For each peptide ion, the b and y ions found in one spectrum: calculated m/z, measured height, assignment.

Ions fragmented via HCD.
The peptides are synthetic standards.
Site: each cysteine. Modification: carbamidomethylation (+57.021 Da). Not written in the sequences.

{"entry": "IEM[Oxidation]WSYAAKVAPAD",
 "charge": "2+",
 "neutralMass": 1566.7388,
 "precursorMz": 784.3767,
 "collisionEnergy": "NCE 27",
 "mz": [205.082, 243.134, 302.135, 373.172, 390.169, 472.240, 576.249, 600.335, 663.313, 671.372, 742.409, 897.381, 905.473, 968.418, 992.505, 1178.584, 1195.582, 1266.619, 1325.620],
 "i": [3, 10, 100, 17, 28, 3, 5, 11, 8, 11, 19, 5, 16, 4, 22, 14, 8, 21, 4],
 "assignment": ["y2", "b2", "y3", "y4", "b3", "y5", "b4", "y6", "y12++", "y7", "y8", "b7", "y9", "b8", "y10", "y11", "b10", "b11", "y12"]}

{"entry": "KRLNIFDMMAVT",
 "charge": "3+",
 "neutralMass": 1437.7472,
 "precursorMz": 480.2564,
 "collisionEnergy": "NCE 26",
 "mz": [120.066, 219.134, 444.259, 509.779, 512.330, 575.299, 610.818, 625.414, 660.352, 772.483, 887.510, 1018.550, 1220.628],
 "i": [96, 15, 11, 38, 3, 44, 100, 7, 31, 4, 8, 4, 9],
 "assignment": ["y1", "y2", "b7++", "b8++", "b4", "b9++", "b10++", "b5", "b11++", "b6", "b7", "b8", "b10"]}

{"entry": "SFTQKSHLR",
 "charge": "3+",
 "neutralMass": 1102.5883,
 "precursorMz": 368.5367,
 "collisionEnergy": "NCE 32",
 "mz": [175.119, 213.135, 235.108, 256.651, 288.203, 320.698, 425.262, 435.251, 508.785, 512.294, 640.389, 768.448],
 "i": [57, 8, 11, 6, 34, 11, 36, 28, 2, 100, 97, 12],
 "assignment": ["y1", "y3++", "b2", "y4++", "y2", "y5++", "y3", "y7++", "y8++", "y4", "y5", "y6"]}

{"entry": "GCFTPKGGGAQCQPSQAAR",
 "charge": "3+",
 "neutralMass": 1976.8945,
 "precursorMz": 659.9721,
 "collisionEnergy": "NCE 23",
 "mz": [175.119, 218.059, 315.172, 317.193, 445.252, 459.217, 466.175, 523.246, 531.245, 532.284, 611.261, 629.337, 644.297, 675.290, 748.345, 756.870, 757.395, 807.394, 880.928, 917.426, 933.425, 1061.483, 1221.514, 1349.573],
 "i": [4, 14, 24, 4, 4, 6, 12, 4, 15, 5, 14, 100, 8, 8, 4, 15, 26, 13, 21, 14, 11, 18, 5, 5],
 "assignment": ["y1", "b2", "y6++", "y3", "y4", "y8++", "b4", "y9++", "b11++", "y5", "b12++", "y6", "y13++", "b13++", "b7", "y15++", "y7", "y16++", "y17++", "y8", "b10", "b11", "b12", "b13"]}

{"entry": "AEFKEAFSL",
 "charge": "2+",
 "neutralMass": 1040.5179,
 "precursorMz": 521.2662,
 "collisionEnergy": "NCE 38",
 "mz": [132.102, 201.087, 219.134, 348.155, 366.202, 476.250, 566.282, 605.293, 676.330, 694.377, 823.398, 841.445, 910.430],
 "i": [100, 75, 91, 22, 2, 40, 2, 23, 32, 11, 11, 11, 2],
 "assignment": ["y1", "b2", "y2", "b3", "y3", "b4", "y5", "b5", "b6", "y6", "b7", "y7", "b8"]}

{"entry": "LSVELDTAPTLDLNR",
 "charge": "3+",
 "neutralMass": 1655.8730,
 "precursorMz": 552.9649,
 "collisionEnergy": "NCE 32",
 "mz": [175.119, 201.123, 402.246, 414.732, 429.234, 517.273, 630.357, 731.405, 828.457],
 "i": [31, 49, 31, 50, 17, 55, 44, 55, 100],
 "assignment": ["y1", "b2", "y3", "y7++", "b4", "y4", "y5", "y6", "y7"]}